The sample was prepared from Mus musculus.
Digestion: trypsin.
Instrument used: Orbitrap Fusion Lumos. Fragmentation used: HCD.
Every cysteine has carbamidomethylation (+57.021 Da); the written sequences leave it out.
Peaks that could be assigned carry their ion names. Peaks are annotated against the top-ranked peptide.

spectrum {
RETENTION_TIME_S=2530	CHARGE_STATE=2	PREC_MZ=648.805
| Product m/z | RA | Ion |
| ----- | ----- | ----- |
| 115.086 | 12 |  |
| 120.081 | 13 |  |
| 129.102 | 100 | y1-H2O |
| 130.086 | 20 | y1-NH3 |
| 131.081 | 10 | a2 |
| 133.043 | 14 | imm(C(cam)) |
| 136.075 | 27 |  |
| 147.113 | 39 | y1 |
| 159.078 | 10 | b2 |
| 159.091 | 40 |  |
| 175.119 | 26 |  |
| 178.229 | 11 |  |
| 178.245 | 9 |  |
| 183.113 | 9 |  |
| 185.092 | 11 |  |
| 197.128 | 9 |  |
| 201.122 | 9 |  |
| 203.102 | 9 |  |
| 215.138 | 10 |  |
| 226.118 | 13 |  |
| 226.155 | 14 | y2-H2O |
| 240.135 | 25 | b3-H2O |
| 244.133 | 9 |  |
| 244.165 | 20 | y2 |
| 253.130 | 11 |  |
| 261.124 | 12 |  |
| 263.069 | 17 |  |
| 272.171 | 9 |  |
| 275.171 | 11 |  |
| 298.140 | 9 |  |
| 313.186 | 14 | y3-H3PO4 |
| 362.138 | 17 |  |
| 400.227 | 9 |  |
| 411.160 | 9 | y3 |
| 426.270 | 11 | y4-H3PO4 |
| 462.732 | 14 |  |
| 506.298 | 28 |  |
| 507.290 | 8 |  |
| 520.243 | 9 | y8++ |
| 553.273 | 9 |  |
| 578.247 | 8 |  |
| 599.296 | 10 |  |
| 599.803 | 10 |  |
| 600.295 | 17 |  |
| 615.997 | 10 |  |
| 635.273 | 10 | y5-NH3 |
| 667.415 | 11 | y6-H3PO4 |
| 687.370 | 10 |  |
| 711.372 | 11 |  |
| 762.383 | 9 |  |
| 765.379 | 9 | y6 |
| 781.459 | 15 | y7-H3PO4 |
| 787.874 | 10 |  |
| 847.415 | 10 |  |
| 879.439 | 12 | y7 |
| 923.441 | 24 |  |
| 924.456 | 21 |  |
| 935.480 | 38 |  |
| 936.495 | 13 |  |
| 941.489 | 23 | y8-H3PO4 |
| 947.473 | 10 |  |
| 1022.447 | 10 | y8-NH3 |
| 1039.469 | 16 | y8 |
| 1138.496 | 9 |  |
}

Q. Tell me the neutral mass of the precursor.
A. That works out to 1295.595 Da: (m/z − 1.00728) × 2.

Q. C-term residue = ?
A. Lysine, symbol K.

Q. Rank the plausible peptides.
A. ASVCNLQIS(+79.97)PK
Assignment confidence: secure, 99%

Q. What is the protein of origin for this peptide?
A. Phosphatidylinositol 4-phosphate 3-kinase C2 domain-containing subunit alpha (Pik3c2a, Q61194), residues 253 to 263.